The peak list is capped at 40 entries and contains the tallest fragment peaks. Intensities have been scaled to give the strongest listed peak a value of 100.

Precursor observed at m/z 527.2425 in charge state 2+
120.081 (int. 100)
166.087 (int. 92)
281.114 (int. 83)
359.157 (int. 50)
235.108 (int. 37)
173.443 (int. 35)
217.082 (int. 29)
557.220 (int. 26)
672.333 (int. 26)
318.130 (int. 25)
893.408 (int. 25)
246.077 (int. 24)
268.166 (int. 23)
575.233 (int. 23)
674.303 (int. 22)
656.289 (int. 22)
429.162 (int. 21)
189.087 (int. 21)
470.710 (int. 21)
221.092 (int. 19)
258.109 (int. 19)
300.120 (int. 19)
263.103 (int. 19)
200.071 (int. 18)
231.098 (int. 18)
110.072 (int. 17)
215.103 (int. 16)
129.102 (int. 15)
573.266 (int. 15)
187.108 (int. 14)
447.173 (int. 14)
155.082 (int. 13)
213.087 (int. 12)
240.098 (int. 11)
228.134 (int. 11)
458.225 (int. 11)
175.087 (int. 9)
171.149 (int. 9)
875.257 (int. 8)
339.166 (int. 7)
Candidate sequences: {"SETEQVVDF": "99%"}
Modifications: none; Error: +4.0 ppm; Matched intensity: 68%; Bonds covered: 7 of 8; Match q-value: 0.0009; Organism: Homo sapiens; Stretches of unproven order: S1-E2
Labelled peaks:
120.081 (int. 100) (imm(F))
166.087 (int. 92) (y1)
281.114 (int. 83) (y2)
359.157 (int. 50) (internal TEQ)
235.108 (int. 37) (none)
173.443 (int. 35) (none)
217.082 (int. 29) (b2)
557.220 (int. 26) (b5-H2O)
672.333 (int. 26) (none)
318.130 (int. 25) (b3)
893.408 (int. 25) (none)
246.077 (int. 24) (none)
268.166 (int. 23) (none)
575.233 (int. 23) (b5)
674.303 (int. 22) (b6)
656.289 (int. 22) (b6-H2O)
429.162 (int. 21) (b4-H2O)
189.087 (int. 21) (a2)
470.710 (int. 21) (none)
221.092 (int. 19) (none)
258.109 (int. 19) (internal EQ)
300.120 (int. 19) (b3-H2O)
263.103 (int. 19) (y2-H2O)
200.071 (int. 18) (none)
231.098 (int. 18) (internal ET)
110.072 (int. 17) (none)
215.103 (int. 16) (internal VD)
129.102 (int. 15) (none)
573.266 (int. 15) (none)
187.108 (int. 14) (internal VD-CO)
447.173 (int. 14) (b4)
155.082 (int. 13) (none)
213.087 (int. 12) (internal ET-H2O)
240.098 (int. 11) (internal EQ-H2O)
228.134 (int. 11) (internal QV)
458.225 (int. 11) (internal TEQV)
175.087 (int. 9) (none)
171.149 (int. 9) (none)
875.257 (int. 8) (none)
339.166 (int. 7) (none)

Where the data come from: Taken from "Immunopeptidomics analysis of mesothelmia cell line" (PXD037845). Origin (species): Homo sapiens. These are peptides measured without any protease digest. Acquisition instrument: Orbitrap Fusion.